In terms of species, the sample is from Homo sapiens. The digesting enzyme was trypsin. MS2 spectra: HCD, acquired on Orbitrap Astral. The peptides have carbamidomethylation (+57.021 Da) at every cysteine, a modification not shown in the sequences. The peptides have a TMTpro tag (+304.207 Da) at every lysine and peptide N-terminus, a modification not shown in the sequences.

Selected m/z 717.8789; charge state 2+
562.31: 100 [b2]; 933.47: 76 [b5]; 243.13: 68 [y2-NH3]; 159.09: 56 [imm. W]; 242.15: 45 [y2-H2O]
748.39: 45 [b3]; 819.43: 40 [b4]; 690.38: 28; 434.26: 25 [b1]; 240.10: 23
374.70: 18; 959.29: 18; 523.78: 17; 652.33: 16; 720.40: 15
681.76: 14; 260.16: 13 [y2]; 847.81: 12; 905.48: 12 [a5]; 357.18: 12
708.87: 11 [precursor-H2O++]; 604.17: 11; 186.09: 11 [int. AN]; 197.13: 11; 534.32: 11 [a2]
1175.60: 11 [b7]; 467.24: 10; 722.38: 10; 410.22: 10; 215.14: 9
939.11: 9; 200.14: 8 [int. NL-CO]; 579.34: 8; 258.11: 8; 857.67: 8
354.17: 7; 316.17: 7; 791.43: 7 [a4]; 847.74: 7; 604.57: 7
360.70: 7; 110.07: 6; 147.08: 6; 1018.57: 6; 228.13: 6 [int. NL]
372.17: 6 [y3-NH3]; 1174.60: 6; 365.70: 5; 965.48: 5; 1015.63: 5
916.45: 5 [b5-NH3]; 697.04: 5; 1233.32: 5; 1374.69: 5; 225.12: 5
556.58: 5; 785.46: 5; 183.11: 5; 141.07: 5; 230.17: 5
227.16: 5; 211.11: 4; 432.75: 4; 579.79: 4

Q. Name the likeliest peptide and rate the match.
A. EQWANLEQL
Match confidence: 0.99
Other contenders: -

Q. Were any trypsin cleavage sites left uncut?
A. None were missed.